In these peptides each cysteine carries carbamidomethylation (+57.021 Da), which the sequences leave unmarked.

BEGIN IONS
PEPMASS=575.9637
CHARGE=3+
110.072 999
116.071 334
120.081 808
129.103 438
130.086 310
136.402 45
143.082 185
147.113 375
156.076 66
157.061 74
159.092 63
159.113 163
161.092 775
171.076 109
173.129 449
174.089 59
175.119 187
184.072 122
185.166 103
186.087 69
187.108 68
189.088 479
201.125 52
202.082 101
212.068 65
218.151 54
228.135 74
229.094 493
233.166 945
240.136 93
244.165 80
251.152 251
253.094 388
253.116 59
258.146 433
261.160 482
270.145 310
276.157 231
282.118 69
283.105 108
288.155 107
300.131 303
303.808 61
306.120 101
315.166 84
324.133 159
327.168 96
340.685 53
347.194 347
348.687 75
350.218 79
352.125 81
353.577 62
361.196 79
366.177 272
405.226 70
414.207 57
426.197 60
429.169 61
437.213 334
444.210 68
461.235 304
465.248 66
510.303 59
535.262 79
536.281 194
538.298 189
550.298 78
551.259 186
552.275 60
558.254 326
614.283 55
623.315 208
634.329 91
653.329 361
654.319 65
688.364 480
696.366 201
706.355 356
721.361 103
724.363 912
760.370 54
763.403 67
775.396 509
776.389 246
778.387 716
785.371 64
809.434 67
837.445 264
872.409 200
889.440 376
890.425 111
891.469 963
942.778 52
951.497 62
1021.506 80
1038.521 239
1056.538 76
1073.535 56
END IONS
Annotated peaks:
147.113: y1 +K
276.157: y2 +E
347.194: y3 +A
461.235: y4 +N
688.364: y6 +IN
775.396: y7 +S
889.440: y8 +N
189.088: b2 +TS
288.155: b3 +V
538.298: b5 +LH
653.329: b6 +D
327.168: b6²⁺
724.363: b7 +A
837.445: b8 +L
951.497: b9 +N
1038.521: b10 +S
129.103: y1-H2O
130.086: y1-NH3
258.146: y2-H2O
444.210: y4-NH3
558.254: y5-NH3
872.409: y8-NH3
1056.538: y10-NH3
654.319: y12-H2O²⁺
171.076: b2-H2O
270.145: b3-H2O
706.355: b7-H2O
1021.506: b10-NH3
161.092: a2
510.303: a5
696.366: a7
159.113: SV-CO internal
173.129: SI-CO internal
174.089: NS-CO internal
184.072: NS-H2O internal
186.087: NA internal
187.108: SV internal
201.125: SI internal
202.082: NS internal
228.135: LN internal
229.094: NN internal
251.152: LH internal
253.094: HD internal
300.131: NNA internal
315.166: LNS internal
324.133: HDA internal
350.218: VLH internal
366.177: LHD internal
437.213: LHDA internal
465.248: VLHD internal
110.072: imm H
ID: TSVLHDALNSINNAEK - 99%
Theoretical neutral mass: 1724.8693 Da
Backbone bonds with an ion: 12 of 15
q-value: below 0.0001
Species: Neurospora crassa

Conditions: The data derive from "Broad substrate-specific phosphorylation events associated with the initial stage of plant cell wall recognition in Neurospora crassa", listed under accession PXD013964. Sample from Neurospora crassa. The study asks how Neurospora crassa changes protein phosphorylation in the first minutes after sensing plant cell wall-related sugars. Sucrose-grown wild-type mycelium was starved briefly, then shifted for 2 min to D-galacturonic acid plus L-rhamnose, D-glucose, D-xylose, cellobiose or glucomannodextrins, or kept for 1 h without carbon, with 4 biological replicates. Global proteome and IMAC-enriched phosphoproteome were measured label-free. Sample details: strain: FGSC 2489; genotype: wild type; medium: Vogel's salts, pre-grown on 2% sucrose; treatment: cellobiose; dose: 0.5%; time: 2 minute. Proteins were subjected to digestion with trypsin. Data were collected on Q Exactive.